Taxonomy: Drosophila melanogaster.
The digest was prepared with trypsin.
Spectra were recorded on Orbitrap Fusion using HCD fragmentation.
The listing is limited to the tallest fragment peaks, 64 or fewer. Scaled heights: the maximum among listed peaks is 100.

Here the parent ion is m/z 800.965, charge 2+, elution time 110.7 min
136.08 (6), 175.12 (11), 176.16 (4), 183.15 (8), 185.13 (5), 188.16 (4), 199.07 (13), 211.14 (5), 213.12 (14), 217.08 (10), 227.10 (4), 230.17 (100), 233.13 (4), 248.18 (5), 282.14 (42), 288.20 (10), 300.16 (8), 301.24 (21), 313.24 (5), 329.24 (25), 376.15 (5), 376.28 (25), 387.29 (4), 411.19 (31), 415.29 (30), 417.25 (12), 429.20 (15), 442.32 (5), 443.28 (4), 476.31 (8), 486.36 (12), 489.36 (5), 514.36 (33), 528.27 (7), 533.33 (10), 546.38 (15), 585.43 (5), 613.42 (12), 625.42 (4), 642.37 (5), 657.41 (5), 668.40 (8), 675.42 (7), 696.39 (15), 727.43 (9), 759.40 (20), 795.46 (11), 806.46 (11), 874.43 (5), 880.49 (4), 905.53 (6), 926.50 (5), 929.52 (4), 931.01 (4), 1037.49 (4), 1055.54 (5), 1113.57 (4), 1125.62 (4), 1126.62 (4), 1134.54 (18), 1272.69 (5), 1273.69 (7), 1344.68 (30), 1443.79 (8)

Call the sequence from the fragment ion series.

Converting the precursor at m/z 800.965 (2+) to neutral mass gives 1599.915 Da.

y ions, from the C-terminus, starting at water plus a proton (19.018):
y1 376.28: +357.26 = K(+229.16)
y2 489.36: +113.08 = L/I
y3 546.38: +57.02 = G
y4 675.42: +129.04 = E
y5 806.46: +131.04 = M
y6 905.53: +99.07 = V
y8 1125.62: +220.09 = a gap consistent with G + Y
y9 1272.69: +147.07 = F
Delta mass, final y ion to intact peptide (MH+): 328.23 = V with the terminal +229.16

In the b series, reading runs from the N-terminus and begins at a proton (1.007):
b1 329.24: +328.23 = V with the terminal +229.16
b2 476.31: +147.07 = F
b3 533.33: +57.02 = G
b4 696.39: +163.06 = Y
b5 795.46: +99.07 = V
b6 926.50: +131.04 = M
b7 1055.54: +129.04 = E
From the last b ion to the whole peptide (MH+, less water): 527.37 = residues not identified by this step

This spectrum was matched to (+229.16)-VFGYVMEGLK(+229.16), which has a computed mass of 1599.910 Da. The mass differences alone cannot distinguish L from I.

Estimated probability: 99%
Identified fragments: 230.17 [intact tag]; 282.14 [internal EGL-H2O]; 329.24 [b1]; 376.28 [y1]; 301.24 [a1]; 696.39 [b4]; 546.38 [y3]; 806.46 [y5]; 795.46 [b5]; 533.33 [b3]; 300.16 [internal EGL]; 476.31 [b2]; 668.40 [a4]; 1273.69 [y9 M+1]; 675.42 [y4]; 136.08 [immonium Y]; 905.53 [y6]; 1272.69 [y9]; 657.41 [y4-H2O]; 489.36 [y2]; 1055.54 [b7]; 926.50 [b6]; 1126.62 [y8 M+1]; 1125.62 [y8]